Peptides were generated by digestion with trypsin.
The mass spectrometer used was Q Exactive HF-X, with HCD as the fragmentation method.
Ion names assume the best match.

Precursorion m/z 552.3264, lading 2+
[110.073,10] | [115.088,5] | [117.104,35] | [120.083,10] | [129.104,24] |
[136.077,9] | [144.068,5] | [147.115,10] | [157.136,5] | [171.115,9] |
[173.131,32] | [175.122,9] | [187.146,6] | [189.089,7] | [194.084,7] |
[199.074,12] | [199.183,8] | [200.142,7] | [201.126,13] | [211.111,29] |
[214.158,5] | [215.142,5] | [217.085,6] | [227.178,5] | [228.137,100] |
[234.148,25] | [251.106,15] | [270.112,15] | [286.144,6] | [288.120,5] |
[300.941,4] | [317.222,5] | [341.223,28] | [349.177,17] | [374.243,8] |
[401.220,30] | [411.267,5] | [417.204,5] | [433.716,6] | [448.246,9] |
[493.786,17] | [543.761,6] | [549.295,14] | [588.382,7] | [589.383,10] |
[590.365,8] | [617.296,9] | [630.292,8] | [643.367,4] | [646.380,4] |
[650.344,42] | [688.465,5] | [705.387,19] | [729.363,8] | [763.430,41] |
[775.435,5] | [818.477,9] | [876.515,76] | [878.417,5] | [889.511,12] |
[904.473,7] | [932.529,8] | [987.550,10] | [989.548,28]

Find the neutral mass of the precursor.
(m/z − 1.00728) × 2 = 1102.638 Da.

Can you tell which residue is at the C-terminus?
K = lysine.

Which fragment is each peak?
b(2): 228.14
y(8): 876.52
y(6): 650.34
y(7): 763.43
int. TV-CO: 173.13
b(2)-NH3: 211.11
b(3): 341.22
y(2): 234.15
y(1)-H2O: 129.10
y(9)-H2O 2+: 493.79
y(3): 349.18
y(5): 549.30
int. TV: 201.13
y(9)-NH3: 987.55
y(1): 147.12
y(4): 448.25
int. LI-CO: 199.18
a(2): 200.14
int. IT-CO: 187.15
int. TTVD: 417.20
int. LI: 227.18
int. IT: 215.14

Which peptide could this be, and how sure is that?
VQLITTVDSK (high)

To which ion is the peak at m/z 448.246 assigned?
m/z 448.246: y(4), the last 4 residues (VDSK), charge 1+.

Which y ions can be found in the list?
y1, y2, y3, y4, y5, y6, y7 and y8.